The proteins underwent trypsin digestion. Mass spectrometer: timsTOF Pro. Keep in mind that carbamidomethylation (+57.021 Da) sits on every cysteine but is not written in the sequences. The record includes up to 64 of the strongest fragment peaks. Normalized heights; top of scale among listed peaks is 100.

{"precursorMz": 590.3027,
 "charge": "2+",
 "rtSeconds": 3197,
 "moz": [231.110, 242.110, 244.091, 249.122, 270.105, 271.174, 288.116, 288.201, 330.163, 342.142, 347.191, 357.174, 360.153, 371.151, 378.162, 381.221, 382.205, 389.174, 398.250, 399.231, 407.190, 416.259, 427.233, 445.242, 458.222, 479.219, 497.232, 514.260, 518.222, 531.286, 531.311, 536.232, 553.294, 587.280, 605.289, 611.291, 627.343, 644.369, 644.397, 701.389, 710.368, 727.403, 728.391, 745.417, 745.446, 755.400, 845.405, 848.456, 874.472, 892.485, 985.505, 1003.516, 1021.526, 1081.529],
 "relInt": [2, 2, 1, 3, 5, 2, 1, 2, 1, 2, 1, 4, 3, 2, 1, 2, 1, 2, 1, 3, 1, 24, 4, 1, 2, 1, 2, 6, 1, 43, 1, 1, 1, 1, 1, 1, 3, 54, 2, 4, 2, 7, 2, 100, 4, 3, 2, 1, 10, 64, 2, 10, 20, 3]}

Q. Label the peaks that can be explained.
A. 231.11 int FT-H2O | 244.09 int DQ | 249.12 int FT | 270.11 b3-H2O | 271.17 y2-NH3 | 288.12 b3 | 288.20 y2 | 330.16 int TID | 357.17 int IDQ | 360.15 int TEF-H2O | 378.16 int TEF | 398.25 y3-H2O | 399.23 y3-NH3 | 416.26 y3 | 458.22 int TIDQ | 514.26 y4-NH3 | 518.22 b5-H2O | 531.29 y4 | 536.23 b5 | 627.34 y5-NH3 | 644.37 y5 | 727.40 y6-H2O | 728.39 y6-NH3 | 745.42 y6 | 874.47 y7-H2O | 892.49 y7 | 1003.52 y8-H2O | 1021.53 y8

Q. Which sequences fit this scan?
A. GTEFTIDQLR (99%)

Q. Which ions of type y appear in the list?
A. y2, y3, y4, y5, y6, y7 and y8.

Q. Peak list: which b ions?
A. b3 and b5.

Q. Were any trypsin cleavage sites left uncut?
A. Missed cleavages: none.